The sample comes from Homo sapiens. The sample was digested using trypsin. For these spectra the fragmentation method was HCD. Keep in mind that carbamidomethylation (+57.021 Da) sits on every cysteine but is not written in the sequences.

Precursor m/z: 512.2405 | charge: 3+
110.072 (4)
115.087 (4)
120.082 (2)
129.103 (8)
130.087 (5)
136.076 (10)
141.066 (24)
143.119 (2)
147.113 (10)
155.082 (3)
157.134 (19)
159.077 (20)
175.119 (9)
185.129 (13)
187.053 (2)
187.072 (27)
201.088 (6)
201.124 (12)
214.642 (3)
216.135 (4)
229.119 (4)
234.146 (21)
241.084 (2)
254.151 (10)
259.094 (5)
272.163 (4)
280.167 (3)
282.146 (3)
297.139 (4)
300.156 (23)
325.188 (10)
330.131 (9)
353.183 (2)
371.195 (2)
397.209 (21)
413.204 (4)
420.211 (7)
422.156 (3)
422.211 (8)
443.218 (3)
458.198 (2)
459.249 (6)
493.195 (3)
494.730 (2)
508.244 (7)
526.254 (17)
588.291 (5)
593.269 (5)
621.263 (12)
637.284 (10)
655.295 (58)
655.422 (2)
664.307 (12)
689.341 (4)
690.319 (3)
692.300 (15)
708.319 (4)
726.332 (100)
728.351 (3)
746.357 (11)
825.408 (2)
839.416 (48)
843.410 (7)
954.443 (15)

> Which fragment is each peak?
175.119: y1 +R | 459.249: y3 +FH | 588.291: y4 +E | 689.341: y5 +T | 746.357: y6 +G | 843.410: y7 +P | 422.211: y7++ | 458.198: b4 | 621.263: b5 +Y | 692.300: b6 +A | 728.351: y6-H2O | 825.408: y7-H2O | 413.204: y7-H2O++ | 593.269: a5 | 664.307: a6 | 110.072: H immonium | 120.082: F immonium | 136.076: Y immonium

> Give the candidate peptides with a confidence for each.
DREGYAPGTEFHR
Estimated confidence: very high
Other candidates: none in contention

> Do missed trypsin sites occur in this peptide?
The missed-cleavage count is 1, with no cut after R2.

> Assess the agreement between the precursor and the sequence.
By calculation the m/z is 512.2393, which means an error of +2.4 ppm.

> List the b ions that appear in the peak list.
b4, b5 and b6.

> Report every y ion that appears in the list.
y1, y3, y4, y5, y6 and y7.